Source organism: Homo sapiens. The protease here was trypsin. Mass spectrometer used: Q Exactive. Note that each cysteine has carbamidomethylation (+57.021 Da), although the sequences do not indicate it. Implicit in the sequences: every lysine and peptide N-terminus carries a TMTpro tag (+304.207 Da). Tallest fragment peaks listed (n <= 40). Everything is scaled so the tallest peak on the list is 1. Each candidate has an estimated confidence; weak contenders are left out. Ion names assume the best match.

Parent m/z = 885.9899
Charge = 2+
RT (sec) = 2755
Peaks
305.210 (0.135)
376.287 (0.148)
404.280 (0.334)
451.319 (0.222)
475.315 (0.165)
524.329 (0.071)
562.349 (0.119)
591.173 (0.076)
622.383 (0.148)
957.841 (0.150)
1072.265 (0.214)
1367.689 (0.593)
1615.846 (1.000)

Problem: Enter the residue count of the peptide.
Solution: It has 11 residues.

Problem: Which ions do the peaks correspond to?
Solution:
y1	451.319
y3	622.383
y10	1367.689
b1	404.280
b2	475.315
b3	562.349
a1	376.287
intact tag	305.210

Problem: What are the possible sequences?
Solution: VASLEESEGNK
Match confidence: 99%

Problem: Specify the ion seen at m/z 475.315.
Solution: It is b2 at m/z 475.315: the first 2 residues (VA), charge 1+.

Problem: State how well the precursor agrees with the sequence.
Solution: Calculated m/z: 885.9901; error: -0.2 ppm.